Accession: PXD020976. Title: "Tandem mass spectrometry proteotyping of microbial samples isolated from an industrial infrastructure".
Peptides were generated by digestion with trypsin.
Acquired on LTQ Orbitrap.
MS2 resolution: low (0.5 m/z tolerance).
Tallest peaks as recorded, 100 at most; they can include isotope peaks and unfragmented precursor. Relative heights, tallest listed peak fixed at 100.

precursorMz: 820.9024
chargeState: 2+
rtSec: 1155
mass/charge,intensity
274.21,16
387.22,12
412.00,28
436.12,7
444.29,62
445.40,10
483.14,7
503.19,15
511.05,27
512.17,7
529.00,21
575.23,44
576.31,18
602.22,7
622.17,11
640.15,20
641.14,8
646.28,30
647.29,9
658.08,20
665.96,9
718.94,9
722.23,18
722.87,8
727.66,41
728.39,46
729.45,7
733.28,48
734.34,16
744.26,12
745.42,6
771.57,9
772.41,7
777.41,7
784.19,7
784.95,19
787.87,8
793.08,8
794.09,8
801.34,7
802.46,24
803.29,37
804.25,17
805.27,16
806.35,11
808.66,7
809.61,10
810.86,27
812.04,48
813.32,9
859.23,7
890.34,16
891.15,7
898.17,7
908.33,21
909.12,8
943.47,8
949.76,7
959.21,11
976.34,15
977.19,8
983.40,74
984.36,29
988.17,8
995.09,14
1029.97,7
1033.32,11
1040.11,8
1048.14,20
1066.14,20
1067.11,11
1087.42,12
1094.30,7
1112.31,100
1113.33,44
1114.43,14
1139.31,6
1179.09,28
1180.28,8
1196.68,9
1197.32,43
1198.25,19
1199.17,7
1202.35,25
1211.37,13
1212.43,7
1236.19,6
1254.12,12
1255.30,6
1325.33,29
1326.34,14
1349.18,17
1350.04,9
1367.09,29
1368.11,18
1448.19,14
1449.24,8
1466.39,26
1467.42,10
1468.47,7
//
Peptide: SVEGGVEYSSAMGLVR, 99%
Mods: none
Chemical formula: C69H113N19O25S
Calculated mass: 1639.7876 Da
Error: +1.6 ppm
Cleavages seen: 13 of 15
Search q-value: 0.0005
Order not fixed by the main ion series: Y8-S9
Assigned peaks:
274.21  y2
387.22  y3
444.29  y4
575.23  y5
646.28  y6
733.28  y7
983.40  y9
1112.31  y10
1211.37  y11
1325.33  y13
727.66  y14++
777.41  y15++
529.00  b6
658.08  b7
908.33  b9
995.09  b10
1066.14  b11
1197.32  b12
1466.39  b15
483.14  y9-H2O++
1094.30  y10-H2O
412.00  b5-H2O
511.05  b6-H2O
640.15  b7-H2O
890.34  b9-H2O
803.29  b8-H2O or y8-NH3
812.04  precursor-H2O++
445.40  y4 isotope
512.17  b6-H2O isotope
576.31  y5 isotope
641.14  b7-H2O isotope
647.29  y6 isotope
734.34  y7 isotope
891.15  b9-H2O isotope
984.36  y9 isotope
1067.11  b11 isotope
1113.33  y10 isotope
1198.25  b12 isotope
1212.43  y11 isotope
1326.34  y13 isotope
1467.42  b15 isotope